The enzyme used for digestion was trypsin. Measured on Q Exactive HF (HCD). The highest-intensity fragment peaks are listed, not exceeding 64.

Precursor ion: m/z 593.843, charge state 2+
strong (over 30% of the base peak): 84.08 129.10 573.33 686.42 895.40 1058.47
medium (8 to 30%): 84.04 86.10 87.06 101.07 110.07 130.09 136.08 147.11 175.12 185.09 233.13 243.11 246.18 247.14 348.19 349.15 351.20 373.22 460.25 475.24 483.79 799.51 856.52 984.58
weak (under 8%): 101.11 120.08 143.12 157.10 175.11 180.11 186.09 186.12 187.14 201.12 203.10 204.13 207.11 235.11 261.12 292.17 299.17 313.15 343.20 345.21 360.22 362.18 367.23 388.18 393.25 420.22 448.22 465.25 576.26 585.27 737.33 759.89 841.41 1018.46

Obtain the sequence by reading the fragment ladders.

Charge 2+ and m/z 593.843 put the neutral mass of the precursor at 1185.671 Da.

y ladder as read from the C-terminus, with water plus a proton (19.018) as the base:
y(n) 373.22: +354.20 = an open gap
y(n) 460.25: +87.03 = S
y(n) 573.33: +113.08 = L/I
y(n) 686.42: +113.09 = L/I
y(n) 799.51: +113.09 = L/I
y(n) 856.52: +57.01 = G
y(n) 984.58: +128.06 = Q
Spacing between the final y ion and MH+: 202.10 = perhaps T + T

Starting from a proton (1.007), the b series reads from the N-terminus:
b2 203.10: +202.09 = perhaps A + M, or C + V, or T + T (order unknown)
b4 388.18: +185.08 = perhaps A + N, or G + Q (order unknown)

What the steps support is {202.09}QGLLLS{354.20}; they leave the rest open. I and L are not distinguished.

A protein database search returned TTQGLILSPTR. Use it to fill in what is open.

202.09 Da is TT, whose residues add up to 202.095.
354.20 Da is PTR, whose residues add up to 354.202.
The peptide's calculated mass is 1185.672 Da.

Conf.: high
Ions assigned:
| m/z | ion |
|---|---|
| 373.22 | y3 |
| 460.25 | y4 |
| 573.33 | y5 |
| 686.42 | y6 |
| 799.51 | y7 |
| 856.52 | y8 |
| 984.58 | y9 |
| 203.10 | b2 |
| 388.18 | b4 |
| 483.79 | y9-18^2 |
| 185.09 | b2-18 |
| 313.15 | b3-18 |
| 175.11 | a2 |
| 299.17 | int. QGL |
| 84.04 | imm Q-17 |
| 86.10 | imm L/I |
| 101.07 | imm Q |
Further peaks fit a co-eluting peptide: KYGTFDWNR/2 at m/z 593.79, with b2 292.17, y3 475.24, y5 737.33, y7 895.40, y8 1058.47